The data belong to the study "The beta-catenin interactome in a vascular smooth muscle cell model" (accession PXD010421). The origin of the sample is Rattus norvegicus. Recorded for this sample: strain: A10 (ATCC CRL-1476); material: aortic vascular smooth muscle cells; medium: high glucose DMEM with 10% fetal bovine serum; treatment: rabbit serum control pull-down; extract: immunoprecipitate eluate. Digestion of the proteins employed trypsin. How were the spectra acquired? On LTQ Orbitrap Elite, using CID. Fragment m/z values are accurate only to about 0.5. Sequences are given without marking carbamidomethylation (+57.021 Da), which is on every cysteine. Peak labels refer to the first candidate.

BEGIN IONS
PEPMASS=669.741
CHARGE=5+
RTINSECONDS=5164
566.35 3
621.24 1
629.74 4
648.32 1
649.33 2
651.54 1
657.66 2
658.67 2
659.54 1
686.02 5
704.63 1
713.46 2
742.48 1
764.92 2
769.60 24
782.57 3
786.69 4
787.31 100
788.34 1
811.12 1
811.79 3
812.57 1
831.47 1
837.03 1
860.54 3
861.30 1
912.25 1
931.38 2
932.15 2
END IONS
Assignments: no ion series assigned
Matches: no peptide assigned